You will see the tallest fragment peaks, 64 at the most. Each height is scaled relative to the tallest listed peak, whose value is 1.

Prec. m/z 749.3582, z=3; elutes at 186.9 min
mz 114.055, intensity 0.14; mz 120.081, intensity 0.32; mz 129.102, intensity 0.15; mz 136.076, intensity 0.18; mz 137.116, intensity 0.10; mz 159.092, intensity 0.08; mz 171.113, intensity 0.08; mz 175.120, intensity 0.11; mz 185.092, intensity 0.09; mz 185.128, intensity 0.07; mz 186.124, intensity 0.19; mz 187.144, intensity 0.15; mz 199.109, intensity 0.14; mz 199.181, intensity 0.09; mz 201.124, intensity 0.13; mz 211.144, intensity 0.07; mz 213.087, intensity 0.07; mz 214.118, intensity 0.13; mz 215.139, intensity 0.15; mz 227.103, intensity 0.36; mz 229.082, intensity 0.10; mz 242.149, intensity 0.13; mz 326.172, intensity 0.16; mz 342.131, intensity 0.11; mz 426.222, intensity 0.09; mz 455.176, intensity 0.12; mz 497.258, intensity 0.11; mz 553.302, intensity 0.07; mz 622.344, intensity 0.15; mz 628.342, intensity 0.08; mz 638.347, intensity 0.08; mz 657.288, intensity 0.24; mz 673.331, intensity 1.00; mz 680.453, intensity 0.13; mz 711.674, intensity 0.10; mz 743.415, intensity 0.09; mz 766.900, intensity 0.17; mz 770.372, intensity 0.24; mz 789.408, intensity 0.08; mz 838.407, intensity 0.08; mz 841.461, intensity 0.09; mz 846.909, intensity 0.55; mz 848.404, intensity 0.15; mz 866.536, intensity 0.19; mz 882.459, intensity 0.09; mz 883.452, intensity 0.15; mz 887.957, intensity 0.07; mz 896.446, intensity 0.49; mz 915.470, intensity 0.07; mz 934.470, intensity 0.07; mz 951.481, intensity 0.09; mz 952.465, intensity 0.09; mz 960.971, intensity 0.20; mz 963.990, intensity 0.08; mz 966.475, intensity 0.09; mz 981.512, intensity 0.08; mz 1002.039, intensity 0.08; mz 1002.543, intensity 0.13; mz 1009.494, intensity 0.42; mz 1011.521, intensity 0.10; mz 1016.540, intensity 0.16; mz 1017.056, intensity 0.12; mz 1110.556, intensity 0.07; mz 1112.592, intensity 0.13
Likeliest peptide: [Acetyl]-ADPEVC[Carbamidomethyl]C[Carbamidomethyl]FITKILC[Carbamidomethyl]AHGGR (confident, 99%)
Formula: C95H152N28O29S3; Theoretical neutral mass: 2245.0442 Da; Precursor error: +3.8 ppm; Cleavages seen: 13 of 18; Protein: Zinc finger CCCH-type antiviral protein 1 (ZC3HAV1, Q7Z2W4); Order not shown by the fragments: C7-I9, T10-K11, H16-G18
Explained peaks:
  175.120 y1
  426.222 y4
  497.258 y5
  657.288 y6
  770.372 y7
  883.452 y8
  1112.592 y10
  766.900 y13(2+)
  846.909 y14(2+)
  896.446 y15(2+)
  960.971 y16(2+)
  1009.494 y17(2+)
  673.331 y17(3+)
  711.674 y18(3+)
  114.055 b1
  229.082 b2
  455.176 b4
  838.407 y14-NH3(2+)
  952.465 y16-NH3(2+)
  326.172 int PEV
  342.131 int DPE
  120.081 Imm-F

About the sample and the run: The sample analysed here came from Homo sapiens. The sample: material: prostate tissue, FFPE radical prostatectomy; extract: whole cell protein extract, FASP digest; method: super-SILAC spike-in, SAX fractionation, Q Exactive. For digestion, trypsin was used. The experiment used HCD for fragmentation.